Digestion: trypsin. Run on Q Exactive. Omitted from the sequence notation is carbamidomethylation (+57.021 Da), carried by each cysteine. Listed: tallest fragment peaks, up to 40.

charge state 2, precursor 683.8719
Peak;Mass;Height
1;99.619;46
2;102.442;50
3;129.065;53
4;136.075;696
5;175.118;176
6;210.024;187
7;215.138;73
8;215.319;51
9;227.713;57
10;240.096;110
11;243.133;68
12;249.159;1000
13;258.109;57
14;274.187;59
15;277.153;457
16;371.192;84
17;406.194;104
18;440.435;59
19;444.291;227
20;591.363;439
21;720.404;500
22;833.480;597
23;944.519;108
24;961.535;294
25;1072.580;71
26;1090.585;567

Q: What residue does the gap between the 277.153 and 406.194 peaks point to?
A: For a gap of 129.041, the match is glutamate (E), with residue mass 129.043.

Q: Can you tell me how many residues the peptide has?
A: It has 11 residues.

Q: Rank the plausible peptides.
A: YLEQLEFGLVR
Conf.: 0.99

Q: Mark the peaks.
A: 175.118 = y(1); 274.187 = y(2); 444.291 = y(4); 591.363 = y(5); 720.404 = y(6); 833.480 = y(7); 961.535 = y(8); 1090.585 = y(9); 277.153 = b(2); 406.194 = b(3); 944.519 = y(8)-NH3; 1072.580 = y(9)-H2O; 249.159 = a(2); 215.138 = int LE-CO; 240.096 = int EQ-H2O; 243.133 = int LE; 258.109 = int EQ; 371.192 = int LEQ; 136.075 = imm Y

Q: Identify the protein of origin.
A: Glycerol-3-phosphate dehydrogenase (RAM_04725, A0A9R0NRQ9), residues 81 to 91.